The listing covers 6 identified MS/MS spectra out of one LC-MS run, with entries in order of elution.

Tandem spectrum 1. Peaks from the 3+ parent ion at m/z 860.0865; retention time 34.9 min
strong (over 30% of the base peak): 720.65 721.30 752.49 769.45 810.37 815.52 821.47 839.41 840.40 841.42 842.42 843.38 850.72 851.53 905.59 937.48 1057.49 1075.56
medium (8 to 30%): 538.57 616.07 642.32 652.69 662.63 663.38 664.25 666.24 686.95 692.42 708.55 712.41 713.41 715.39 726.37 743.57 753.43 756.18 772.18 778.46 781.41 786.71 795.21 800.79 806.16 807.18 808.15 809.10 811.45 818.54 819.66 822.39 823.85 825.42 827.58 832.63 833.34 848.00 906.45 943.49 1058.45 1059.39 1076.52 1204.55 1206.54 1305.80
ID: RPSAAGSAAPAPDGPAEPAGDSGTLTTR, fairly high
Chemical formula: C106H172N34O41
Precursor neutral mass: 2577.238 Da
Residues whose order the peaks leave open: R1-A9, P10-A11, P12-D13, A19-G20, D21-R28
Fragment annotation: 850.72: y8; 1075.56: y11; 1204.55: y12; 686.95: y14^2; 715.39: y15^2; 821.47: y17^2; 905.59: y19^2; 769.45: b9; 937.48: b11; 1206.54: b14; 652.69: b15^2; 752.49: b17^2; 800.79: b18^2; 743.57: b17-H2O^2; 1076.52: y11 iso1

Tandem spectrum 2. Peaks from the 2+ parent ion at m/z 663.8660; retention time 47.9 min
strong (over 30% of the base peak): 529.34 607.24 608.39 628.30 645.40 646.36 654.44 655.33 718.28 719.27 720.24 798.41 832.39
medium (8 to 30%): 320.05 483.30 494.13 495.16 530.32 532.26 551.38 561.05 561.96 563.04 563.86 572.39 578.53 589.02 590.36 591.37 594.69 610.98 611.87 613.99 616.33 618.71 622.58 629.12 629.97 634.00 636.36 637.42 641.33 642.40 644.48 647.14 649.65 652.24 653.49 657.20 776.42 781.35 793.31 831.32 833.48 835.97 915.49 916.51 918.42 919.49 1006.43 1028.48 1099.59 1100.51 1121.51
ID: VQALSDAIPADVK, high
Chemical formula: C58H99N15O20
Precursor neutral mass: 1325.717 Da
Residues whose order the peaks leave open: V1-Q2, S5-I8, P9-K13
Fragment annotation: 529.34: y5; 915.49: y9; 1028.48: y10; 1099.59: y11; 798.41: b8; 781.35: b8-NH3; 654.44: prec-H2O^2; 530.32: y5 iso1; 1100.51: y11 iso1

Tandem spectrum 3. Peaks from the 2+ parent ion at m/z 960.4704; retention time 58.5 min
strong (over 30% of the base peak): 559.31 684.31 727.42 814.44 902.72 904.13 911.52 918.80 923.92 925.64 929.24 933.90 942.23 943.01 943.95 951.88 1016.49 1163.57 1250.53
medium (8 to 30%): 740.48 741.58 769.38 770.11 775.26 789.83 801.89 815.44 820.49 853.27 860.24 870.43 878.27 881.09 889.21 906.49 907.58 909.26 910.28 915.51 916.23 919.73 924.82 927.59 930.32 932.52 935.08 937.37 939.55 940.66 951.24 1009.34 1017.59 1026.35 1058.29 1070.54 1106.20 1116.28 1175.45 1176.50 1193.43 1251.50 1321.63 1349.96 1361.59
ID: QIDELASFSDSPAPSVTR, fairly high
Chemical formula: C82H130N22O31
Precursor neutral mass: 1918.926 Da
Residues whose order the peaks leave open: Q1-L5, S9-D10, P12-A13, P14-R18
Fragment annotation: 559.31: y5; 727.42: y7; 814.44: y8; 1016.49: y10; 1163.57: y11; 1250.53: y12; 1321.63: y13; 1193.43: b11; 1361.59: b13; 1175.45: b11-H2O; 815.44: y8 iso1; 1017.59: y10 iso1; 1251.50: y12 iso1

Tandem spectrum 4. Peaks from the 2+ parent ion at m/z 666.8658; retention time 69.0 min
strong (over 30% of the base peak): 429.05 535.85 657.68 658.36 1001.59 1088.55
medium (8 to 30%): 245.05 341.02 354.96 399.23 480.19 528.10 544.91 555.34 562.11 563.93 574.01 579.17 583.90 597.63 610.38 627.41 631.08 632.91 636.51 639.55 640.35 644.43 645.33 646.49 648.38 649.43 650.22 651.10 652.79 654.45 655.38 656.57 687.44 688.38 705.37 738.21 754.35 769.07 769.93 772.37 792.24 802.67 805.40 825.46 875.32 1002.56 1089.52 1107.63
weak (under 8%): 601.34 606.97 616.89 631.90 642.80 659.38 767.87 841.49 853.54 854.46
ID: IMSPVLLVDMSK, high
Chemical formula: C59H105N13O17S2
Precursor neutral mass: 1331.717 Da
Residues whose order the peaks leave open: D9-K12
Fragment annotation: 480.19: y4; 579.17: y5; 805.40: y7; 1001.59: y9; 1088.55: y10; 544.91: y10^2; 610.38: y11^2; 245.05: b2; 429.05: b4; 528.10: b5; 754.35: b7; 853.54: b8; 535.85: y10-H2O^2; 601.34: y11-H2O^2; 825.46: a8; 657.68: prec-H2O^2; 1002.56: y9 iso1; 1089.52: y10 iso1

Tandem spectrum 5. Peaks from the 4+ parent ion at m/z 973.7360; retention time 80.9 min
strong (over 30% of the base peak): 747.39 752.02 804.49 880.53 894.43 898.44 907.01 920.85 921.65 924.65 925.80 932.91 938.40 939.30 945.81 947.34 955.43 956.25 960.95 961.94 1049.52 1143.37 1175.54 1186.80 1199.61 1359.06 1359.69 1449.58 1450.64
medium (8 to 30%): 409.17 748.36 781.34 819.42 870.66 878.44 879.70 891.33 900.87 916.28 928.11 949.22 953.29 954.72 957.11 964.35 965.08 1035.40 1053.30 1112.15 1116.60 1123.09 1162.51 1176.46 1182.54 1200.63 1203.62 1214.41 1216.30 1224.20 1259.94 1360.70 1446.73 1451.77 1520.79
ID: QAPAPAPSVAVDAPTFSPNPESSNIQDPEVDALAVYVK, fairly high
Chemical formula: C173H267N43O59
Precursor neutral mass: 3890.915 Da
Residues whose order the peaks leave open: Q1-V9, A10-A13, P14-T15, P18-E21, S22-I25, Q26-D27, P28-V30, D31-V35, Y36-K38
Fragment annotation: 409.17: y3; 878.44: y8; 1203.62: y11; 1446.73: y13; 924.65: y17^2; 1143.37: y21^2; 1186.80: y22^2; 1259.94: y23^2; 1359.06: y25^2; 819.42: b9; 1175.54: b13; 1520.79: b16; 1176.46: b13 iso1

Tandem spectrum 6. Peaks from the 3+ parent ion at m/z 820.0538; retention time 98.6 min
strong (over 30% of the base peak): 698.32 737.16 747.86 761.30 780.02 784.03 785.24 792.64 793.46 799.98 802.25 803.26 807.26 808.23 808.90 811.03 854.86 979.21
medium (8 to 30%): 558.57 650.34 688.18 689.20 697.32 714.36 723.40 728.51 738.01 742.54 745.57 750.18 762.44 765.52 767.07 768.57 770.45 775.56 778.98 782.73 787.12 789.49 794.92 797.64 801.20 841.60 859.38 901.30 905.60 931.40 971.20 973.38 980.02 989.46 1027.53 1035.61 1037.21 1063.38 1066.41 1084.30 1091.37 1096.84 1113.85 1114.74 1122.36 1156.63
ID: DVSSLFTDVVNC[Carbamidomethyl]M[Oxidation]QTENLELK, fairly high
Chemical formula: C103H168N26O39S2
Precursor neutral mass: 2457.140 Da
Residues whose order the peaks leave open: D1-F6, N11-Q14, E16-L20
Fragment annotation: 745.57: y6; 698.32: y11^2; 747.86: y12^2; 797.64: y13^2; 854.86: y14^2; 905.60: y15^2; 807.26: b14^2; 1156.63: b20^2; 979.21: y16^2 or b17^2; 1035.61: y17^2 or b18^2

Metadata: The protease used was trypsin. These are CID spectra. Expect fragment mass errors of up to 0.5 m/z.